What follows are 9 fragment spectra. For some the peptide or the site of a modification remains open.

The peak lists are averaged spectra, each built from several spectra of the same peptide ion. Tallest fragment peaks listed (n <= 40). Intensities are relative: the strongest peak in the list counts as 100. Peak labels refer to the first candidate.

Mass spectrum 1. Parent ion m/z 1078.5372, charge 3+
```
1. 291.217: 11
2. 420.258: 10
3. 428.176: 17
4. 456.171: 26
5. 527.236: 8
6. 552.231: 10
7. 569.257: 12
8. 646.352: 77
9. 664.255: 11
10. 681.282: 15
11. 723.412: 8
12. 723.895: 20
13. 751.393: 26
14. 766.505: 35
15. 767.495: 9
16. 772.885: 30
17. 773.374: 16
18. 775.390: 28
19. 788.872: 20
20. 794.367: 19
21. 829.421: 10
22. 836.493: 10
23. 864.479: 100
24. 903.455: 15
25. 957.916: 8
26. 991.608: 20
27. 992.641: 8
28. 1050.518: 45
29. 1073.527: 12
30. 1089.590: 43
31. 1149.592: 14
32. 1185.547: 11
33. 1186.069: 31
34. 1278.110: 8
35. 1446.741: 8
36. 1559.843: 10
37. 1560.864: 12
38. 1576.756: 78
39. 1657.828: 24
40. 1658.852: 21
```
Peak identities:
- y1 +K[iTRAQ4plex], 291.22
- y2 +E, 420.26
- y4 +PE, 646.35
- y5 +E, 775.39
- y6 +Q, 903.46
- y7 +F, 1050.52
- y8 +V, 1149.59
- y12, 1576.76
- y12++, 788.87
- y20++, 1185.55
- b5, 751.39
- b6 +L, 864.48
- b9 +PGA, 1089.59
- b13++, 772.89
- b14 +L, 1657.83
- b14++, 829.42
- b6-H3PO4, 766.51
- b9-H3PO4, 991.61
- b13-H3PO4, 1446.74
- b13-H3PO4++, 723.90
- b14-H3PO4, 1559.84
- a6, 836.49
- int. PSNE, 428.18
- int. PDNE, 456.17
- int. PSNEV, 527.24
- int. PGAPDN, 552.23
- int. PDNEL, 569.26
- b6-H3PO4 13C, 767.50
- b13++ 13C, 773.37
- b14-H3PO4 13C, 1560.86
- b14 13C, 1658.85
Match: [iTRAQ4plex]-RVS[Phospho]AILPGAPDNELPSNEVFQEPEEK[iTRAQ4plex]
How sure: 90%
Theoretical neutral mass: 3232.5897 Da
Protein's organism: Mus musculus

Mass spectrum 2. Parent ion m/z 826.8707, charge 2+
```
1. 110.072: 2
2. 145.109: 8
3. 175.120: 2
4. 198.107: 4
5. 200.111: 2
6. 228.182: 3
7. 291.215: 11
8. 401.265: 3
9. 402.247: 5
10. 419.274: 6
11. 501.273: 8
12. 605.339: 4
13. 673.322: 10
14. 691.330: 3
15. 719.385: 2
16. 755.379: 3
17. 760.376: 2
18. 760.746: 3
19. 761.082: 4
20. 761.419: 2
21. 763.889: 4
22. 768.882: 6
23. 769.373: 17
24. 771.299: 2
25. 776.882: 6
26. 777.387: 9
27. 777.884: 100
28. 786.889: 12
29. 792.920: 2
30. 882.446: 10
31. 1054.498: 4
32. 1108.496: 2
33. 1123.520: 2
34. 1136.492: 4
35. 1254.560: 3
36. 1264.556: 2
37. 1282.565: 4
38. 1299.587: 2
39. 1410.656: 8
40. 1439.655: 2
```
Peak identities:
- y1 +K[iTRAQ4plex], 291.22
- y2 +Q, 419.27
- y4 +GE, 605.34
- y5 +N, 719.39
- y6 +Y, 882.45
- y8 +GD, 1054.50
- b5, 771.30
- y2-H2O, 401.27
- y2-NH3, 402.25
- y9-H3PO4, 1123.52
- y10-H3PO4, 1254.56
- b3-H3PO4, 501.27
- b5-H3PO4, 673.32
- b9-H3PO4, 1136.49
- b10-H3PO4, 1264.56
- parent-H3PO4++, 777.88
- cleaved tag, 145.11
Match: [iTRAQ4plex]-RMS[Phospho]GDYNGEQK[iTRAQ4plex]
How sure: 99%
Theoretical neutral mass: 1651.7269 Da
Protein's organism: Mus musculus

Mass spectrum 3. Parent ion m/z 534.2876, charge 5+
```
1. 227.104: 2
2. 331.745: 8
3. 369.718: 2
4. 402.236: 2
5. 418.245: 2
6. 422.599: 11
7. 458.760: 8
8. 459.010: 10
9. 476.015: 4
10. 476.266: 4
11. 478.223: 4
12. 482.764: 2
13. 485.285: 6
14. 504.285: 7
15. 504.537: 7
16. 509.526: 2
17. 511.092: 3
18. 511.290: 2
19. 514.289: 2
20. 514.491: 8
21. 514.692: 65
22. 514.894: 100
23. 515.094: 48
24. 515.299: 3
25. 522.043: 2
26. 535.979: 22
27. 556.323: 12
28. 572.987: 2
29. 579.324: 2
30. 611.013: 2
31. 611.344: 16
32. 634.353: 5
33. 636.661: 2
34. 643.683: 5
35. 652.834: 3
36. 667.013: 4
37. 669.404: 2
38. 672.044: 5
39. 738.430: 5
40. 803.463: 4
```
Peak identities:
- y3++ +VK[iTRAQ4plex]K[iTRAQ4plex], 331.75
- y7+++, 422.60
- y10++ +PQD, 803.46
- y10+++, 535.98
- y12+++ +PE, 611.34
- y13+++ +S[Phospho], 667.01
- b4, 485.29
- b5 +A, 556.32
- b6 +L, 669.40
- b7-H3PO4, 738.43
- parent-H3PO4^5, 514.69
- parent-H3PO4^5 13C, 514.89
- parent-H3PO4^5 13C2, 515.09
- parent-H3PO4^5 13C3, 515.30
Match: [iTRAQ4plex]-APTAALS[Phospho]PEPQDSK[iTRAQ4plex]EDVK[iTRAQ4plex]K[iTRAQ4plex]
How sure: 90%
Theoretical neutral mass: 2666.4015 Da

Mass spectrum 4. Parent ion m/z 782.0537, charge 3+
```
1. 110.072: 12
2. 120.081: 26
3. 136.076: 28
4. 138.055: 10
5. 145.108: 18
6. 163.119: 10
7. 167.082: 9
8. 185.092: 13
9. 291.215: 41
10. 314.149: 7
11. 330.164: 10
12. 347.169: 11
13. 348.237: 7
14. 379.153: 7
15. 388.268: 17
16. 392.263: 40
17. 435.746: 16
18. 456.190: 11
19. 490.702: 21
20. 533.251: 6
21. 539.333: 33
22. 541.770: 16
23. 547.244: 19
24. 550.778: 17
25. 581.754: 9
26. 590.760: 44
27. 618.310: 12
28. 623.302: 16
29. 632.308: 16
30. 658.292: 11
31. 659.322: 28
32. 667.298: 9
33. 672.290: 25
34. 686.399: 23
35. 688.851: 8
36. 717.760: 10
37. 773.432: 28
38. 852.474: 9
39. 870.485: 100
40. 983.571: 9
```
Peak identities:
- y1 +K[iTRAQ4plex], 291.22
- y2 +T, 392.26
- y3 +F, 539.33
- y4 +F, 686.40
- y5 +S, 773.43
- y6 +P, 870.49
- y6++, 435.75
- y7 +L, 983.57
- b2 +[iTRAQ4plex]-SD, 347.17
- b5++ +SRS[Phospho], 379.15
- b7++ +PG, 456.19
- y6-H2O, 852.47
- b5-H3PO4, 659.32
- b5-H3PO4++, 330.16
- b8-H2O++, 490.70
- b9-H2O++, 547.24
- b10-H3PO4++, 550.78
- b10-H2O++, 590.76
- b11-H3PO4++, 632.31
- b11-H2O++, 672.29
- b12-H3PO4++, 688.85
- int. PS-H2O, 167.08
- int. PS, 185.09
- imm(F), 120.08
- imm(Y), 136.08
- cleaved tag, 145.11
Match: [iTRAQ4plex]-SDSRS[Phospho]PGSISYLPSFFTK[iTRAQ4plex]
How sure: 80%
Could also be: [iTRAQ4plex]-SDS[Phospho]RSPGSISYLPSFFTK[iTRAQ4plex] (15%)
Protein's organism: Mus musculus

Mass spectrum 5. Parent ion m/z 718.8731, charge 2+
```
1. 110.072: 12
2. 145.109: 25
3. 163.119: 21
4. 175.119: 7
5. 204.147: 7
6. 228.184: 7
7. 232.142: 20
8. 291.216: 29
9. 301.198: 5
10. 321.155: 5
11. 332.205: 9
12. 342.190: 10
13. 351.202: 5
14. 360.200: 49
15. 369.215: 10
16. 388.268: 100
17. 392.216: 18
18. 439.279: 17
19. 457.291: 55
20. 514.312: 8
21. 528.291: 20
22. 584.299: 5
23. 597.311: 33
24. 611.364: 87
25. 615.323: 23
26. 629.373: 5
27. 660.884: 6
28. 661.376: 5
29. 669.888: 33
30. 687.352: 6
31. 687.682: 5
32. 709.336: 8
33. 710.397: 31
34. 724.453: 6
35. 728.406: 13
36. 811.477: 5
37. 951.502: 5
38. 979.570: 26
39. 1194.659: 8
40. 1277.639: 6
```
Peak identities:
- y1 +K[iTRAQ4plex], 291.22
- y2 +P, 388.27
- y5 +PGS[Phospho], 709.34
- b1 +[iTRAQ4plex]-S, 232.14
- b2 +Q, 360.20
- b4 +PA, 528.29
- b5 +S, 615.32
- b6 +I, 728.41
- y3-H3PO4, 457.29
- y4-H3PO4, 514.31
- y5-H3PO4, 611.36
- y6-H3PO4, 724.45
- y7-H3PO4, 811.48
- y9-H3PO4, 979.57
- b2-H2O, 342.19
- b5-H2O, 597.31
- b6-H2O, 710.40
- b9-H3PO4, 951.50
- a1, 204.15
- a2, 332.21
- parent-H3PO4++, 669.89
- int. PASI, 369.22
- cleaved tag, 145.11
Match: [iTRAQ4plex]-SQPASIPGS[Phospho]PK[iTRAQ4plex]
How sure: 99%
Theoretical neutral mass: 1435.7316 Da
Protein's organism: Mus musculus

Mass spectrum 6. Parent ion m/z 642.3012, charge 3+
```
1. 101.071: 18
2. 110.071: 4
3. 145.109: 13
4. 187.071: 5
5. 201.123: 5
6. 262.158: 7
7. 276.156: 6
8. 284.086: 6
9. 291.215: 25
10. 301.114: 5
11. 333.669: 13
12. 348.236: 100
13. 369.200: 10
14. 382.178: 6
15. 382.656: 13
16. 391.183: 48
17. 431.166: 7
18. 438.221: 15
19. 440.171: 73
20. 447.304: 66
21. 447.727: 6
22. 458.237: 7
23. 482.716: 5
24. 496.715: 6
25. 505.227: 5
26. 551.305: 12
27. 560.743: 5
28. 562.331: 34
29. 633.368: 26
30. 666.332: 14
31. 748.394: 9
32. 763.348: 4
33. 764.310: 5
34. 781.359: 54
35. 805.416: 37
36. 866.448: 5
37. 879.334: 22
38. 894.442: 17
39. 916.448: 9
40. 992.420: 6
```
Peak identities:
- y1 +K[iTRAQ4plex], 291.22
- y2 +G, 348.24
- y3 +V, 447.30
- y4 +D, 562.33
- y5 +A, 633.37
- y6 +D, 748.39
- y7 +G, 805.42
- b2 +[iTRAQ4plex]-SH, 369.20
- b5 +S[Phospho]LD, 764.31
- b5++, 382.66
- b6 +D, 879.33
- b6++, 440.17
- b7 +L, 992.42
- b7++, 496.72
- b8++ +Q, 560.74
- y8-NH3, 916.45
- y8-H2O++, 458.24
- b3-H3PO4, 438.22
- b4-H3PO4, 551.31
- b4-H3PO4++, 276.16
- b5-H3PO4, 666.33
- b5-H3PO4++, 333.67
- b6-H3PO4, 781.36
- b6-H3PO4++, 391.18
- b6-H2O++, 431.17
- b7-H3PO4, 894.44
- b7-H3PO4++, 447.73
- int. DA, 187.07
- int. QGD, 301.11
- imm(Q), 101.07
- imm(H), 110.07
- cleaved tag, 145.11
Match: [iTRAQ4plex]-SHS[Phospho]LDDLQGDADVGK[iTRAQ4plex]
How sure: 95%
Theoretical neutral mass: 1923.8819 Da
Protein's organism: Mus musculus

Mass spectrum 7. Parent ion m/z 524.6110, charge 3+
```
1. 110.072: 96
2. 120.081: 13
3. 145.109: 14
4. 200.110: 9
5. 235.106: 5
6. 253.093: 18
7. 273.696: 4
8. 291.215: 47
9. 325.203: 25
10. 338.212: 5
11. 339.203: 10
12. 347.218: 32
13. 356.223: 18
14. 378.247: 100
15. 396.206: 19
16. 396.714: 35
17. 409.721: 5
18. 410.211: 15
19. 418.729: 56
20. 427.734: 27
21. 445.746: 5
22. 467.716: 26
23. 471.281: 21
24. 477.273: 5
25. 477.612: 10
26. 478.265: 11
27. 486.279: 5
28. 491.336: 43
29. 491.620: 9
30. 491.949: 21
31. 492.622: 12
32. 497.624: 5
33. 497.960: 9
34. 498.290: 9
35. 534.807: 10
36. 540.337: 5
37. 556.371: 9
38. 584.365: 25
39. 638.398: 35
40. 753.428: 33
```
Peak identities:
- y1 +K[iTRAQ4plex], 291.22
- y2 +S, 378.25
- y3 +L, 491.34
- y4 +F, 638.40
- y5 +D, 753.43
- y6++ +H, 445.75
- b6++, 467.72
- b3-H3PO4, 471.28
- b4-H3PO4, 584.37
- b6-H3PO4++, 418.73
- parent-H3PO4+++, 491.95
- int. HD, 253.09
- imm(H), 110.07
- imm(F), 120.08
- cleaved tag, 145.11
Match: [iTRAQ4plex]-RTS[Phospho]IHDFLSK[iTRAQ4plex]
How sure: 65%
Could also be: [iTRAQ4plex]-RT[Phospho]SIHDFLSK[iTRAQ4plex] (35%)
Protein's organism: Mus musculus

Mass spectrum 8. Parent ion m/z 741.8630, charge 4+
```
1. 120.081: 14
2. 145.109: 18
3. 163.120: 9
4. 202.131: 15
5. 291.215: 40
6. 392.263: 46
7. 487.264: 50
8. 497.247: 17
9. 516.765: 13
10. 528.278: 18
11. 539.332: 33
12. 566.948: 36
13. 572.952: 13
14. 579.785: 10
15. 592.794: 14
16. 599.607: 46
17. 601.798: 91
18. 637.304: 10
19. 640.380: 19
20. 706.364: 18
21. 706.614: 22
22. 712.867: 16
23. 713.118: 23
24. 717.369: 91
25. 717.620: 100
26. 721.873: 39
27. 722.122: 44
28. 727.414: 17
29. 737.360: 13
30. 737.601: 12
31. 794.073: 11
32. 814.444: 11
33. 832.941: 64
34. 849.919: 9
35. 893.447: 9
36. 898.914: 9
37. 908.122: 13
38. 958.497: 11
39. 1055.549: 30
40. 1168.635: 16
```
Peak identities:
- y1 +K[iTRAQ4plex], 291.22
- y2 +T, 392.26
- y3 +F, 539.33
- y4 +T, 640.38
- y5 +S, 727.41
- y6 +S, 814.44
- y8 +GS, 958.50
- y9 +P, 1055.55
- y9++, 528.28
- y10 +L, 1168.64
- y15++, 832.94
- b1 +[iTRAQ4plex]-G, 202.13
- b4 +LGD, 487.26
- b9++, 516.77
- b16++, 898.91
- b16+++, 599.61
- b17+++ +L, 637.30
- b11-H3PO4++, 601.80
- b16-H3PO4++, 849.92
- parent-H3PO4++++, 717.37
- parent-H2O++++, 737.36
- parent-NH3++++, 737.60
- int. PGRAD, 497.25
- imm(F), 120.08
- cleaved tag, 145.11
- parent-H3PO4++++ 13C, 717.62
Match: [iTRAQ4plex]-GLGDQSSSRTS[Phospho]PGRADLPGSSSTFTK[iTRAQ4plex]
How sure: 80%
Could also be: [iTRAQ4plex]-GLGDQS[Phospho]SSRTSPGRADLPGSSSTFTK[iTRAQ4plex] (10%)
Protein's organism: Mus musculus

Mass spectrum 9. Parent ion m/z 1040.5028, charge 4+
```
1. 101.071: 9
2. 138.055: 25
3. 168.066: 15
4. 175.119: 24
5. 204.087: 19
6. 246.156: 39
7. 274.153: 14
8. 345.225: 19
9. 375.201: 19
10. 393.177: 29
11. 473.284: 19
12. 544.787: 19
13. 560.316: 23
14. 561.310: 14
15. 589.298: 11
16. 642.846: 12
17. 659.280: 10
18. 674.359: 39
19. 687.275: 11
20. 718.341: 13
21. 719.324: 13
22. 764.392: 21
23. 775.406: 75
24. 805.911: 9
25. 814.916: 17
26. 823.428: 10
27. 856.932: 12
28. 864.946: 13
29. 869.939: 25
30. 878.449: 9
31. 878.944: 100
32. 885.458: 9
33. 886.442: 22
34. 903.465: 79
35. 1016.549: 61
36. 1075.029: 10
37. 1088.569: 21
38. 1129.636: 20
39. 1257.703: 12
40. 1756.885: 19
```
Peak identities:
- y1 +R, 175.12
- y2 +A, 246.16
- y3 +V, 345.23
- y5 +GA, 473.28
- y6 +S, 560.32
- y7 +N, 674.36
- y8 +T, 775.41
- y9 +Q, 903.47
- y10 +L, 1016.55
- y11 +L, 1129.64
- y12 +Q, 1257.70
- b1 +[iTRAQ4plex]-E, 274.15
- b2 +T, 375.20
- b5 +PSC[Carbamidomethyl], 719.32
- b7 +PK[iTRAQ4plex], 1088.57
- b7++, 544.79
- b9++ +PV, 642.85
- b11++ +QD, 764.39
- b12++ +T, 814.92
- b13 +Q, 1756.89
- b13++, 878.94
- y9-H2O, 885.46
- y9-NH3, 886.44
- b12-H2O++, 805.91
- b13-H2O++, 869.94
- b17-H3PO4++, 1075.03
- int. PPES[Phospho]PV, 687.28
- imm(Q), 101.07
- y6 13C, 561.31
Match: [iTRAQ4plex]-ETPSC[Carbamidomethyl]PK[iTRAQ4plex]PVQDTQPPES[Phospho]PVENSEQLLQTNSGAVAR
How sure: 90%
Could also be: [iTRAQ4plex]-ETPSC[Carbamidomethyl]PK[iTRAQ4plex]PVQDTQPPESPVENS[Phospho]EQLLQTNSGAVAR (5%)
Theoretical neutral mass: 4157.9820 Da
Protein's organism: Mus musculus

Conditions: Organism(s): Mus musculus. Fragmentation technique: HCD.